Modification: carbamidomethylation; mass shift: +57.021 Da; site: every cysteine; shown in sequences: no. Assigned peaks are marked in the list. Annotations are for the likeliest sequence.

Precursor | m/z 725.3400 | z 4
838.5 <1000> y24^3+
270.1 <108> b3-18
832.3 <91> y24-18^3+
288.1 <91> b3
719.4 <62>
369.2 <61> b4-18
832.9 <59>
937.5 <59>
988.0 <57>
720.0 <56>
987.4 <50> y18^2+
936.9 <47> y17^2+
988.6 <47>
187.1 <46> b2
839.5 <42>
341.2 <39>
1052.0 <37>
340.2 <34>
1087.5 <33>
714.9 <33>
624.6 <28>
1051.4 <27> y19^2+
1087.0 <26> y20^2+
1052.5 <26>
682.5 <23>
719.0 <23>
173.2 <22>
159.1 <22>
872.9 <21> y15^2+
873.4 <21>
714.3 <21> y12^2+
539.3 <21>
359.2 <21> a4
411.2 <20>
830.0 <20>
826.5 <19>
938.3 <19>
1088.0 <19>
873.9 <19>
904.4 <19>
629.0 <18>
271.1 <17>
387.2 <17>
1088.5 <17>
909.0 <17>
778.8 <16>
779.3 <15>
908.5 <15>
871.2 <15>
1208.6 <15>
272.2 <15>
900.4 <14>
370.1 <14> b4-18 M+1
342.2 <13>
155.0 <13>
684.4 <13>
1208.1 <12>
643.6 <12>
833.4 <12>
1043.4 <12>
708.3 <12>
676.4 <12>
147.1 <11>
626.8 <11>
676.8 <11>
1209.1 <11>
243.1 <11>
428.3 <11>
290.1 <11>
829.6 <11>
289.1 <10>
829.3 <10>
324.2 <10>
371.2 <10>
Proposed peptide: GETVPGGQAQTGASTESGRQEWSSTHPR [99%]
Theoretical neutral mass: 2897.3288 Da
Mass error: +0.7 ppm
Intensity explained: 55%
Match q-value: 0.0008
Taxon: Homo sapiens
Peptide ends: one end was not made by the enzyme
Stretches of unproven order: G1-E2, P5-Q8, G12-A13, S14-E16, S17-R28

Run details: The sample comes from Homo sapiens. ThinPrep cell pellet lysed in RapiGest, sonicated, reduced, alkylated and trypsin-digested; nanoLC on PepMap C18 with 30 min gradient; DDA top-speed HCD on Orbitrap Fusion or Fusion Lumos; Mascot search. Recorded for this sample: material: cervical cytology cells (ThinPrep liquid-based sample); method: Orbitrap Fusion Lumos, DDA. The proteins underwent trypsin digestion. Fragment masses are of low resolution, good to about 0.5 m/z.